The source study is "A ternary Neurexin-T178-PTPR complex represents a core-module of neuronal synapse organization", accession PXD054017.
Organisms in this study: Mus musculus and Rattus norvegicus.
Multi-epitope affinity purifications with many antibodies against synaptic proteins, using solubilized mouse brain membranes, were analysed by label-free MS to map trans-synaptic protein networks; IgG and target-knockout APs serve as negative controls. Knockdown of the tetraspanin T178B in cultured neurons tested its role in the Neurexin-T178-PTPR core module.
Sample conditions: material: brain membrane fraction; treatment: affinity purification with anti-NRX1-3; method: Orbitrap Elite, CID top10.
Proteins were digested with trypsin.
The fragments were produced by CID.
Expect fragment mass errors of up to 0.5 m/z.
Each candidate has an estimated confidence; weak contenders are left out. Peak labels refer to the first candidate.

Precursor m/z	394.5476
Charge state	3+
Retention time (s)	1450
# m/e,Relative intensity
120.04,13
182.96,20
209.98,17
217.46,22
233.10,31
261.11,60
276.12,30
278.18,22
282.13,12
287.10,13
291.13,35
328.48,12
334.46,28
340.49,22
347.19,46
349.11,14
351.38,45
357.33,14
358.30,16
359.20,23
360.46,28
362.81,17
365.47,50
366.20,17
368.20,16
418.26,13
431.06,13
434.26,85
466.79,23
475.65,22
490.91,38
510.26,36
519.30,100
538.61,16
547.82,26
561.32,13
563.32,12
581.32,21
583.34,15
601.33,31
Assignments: immonium F at 120.04; y2 at 276.12; y5(2+) at 291.13; y3 at 347.19; b9(2+) at 418.26; y4 at 434.26; y10(2+) at 519.30; y11(2+) at 547.82; y5-H2O at 563.32; y5 at 581.32; b7-H2O at 583.34; b7 at 601.33
Possible identities:
#1 SGSAKVAFSATR (very high, 99%)
Mods: none | Formula: C50H84N16O17 | Share of listed intensity explained: 39% | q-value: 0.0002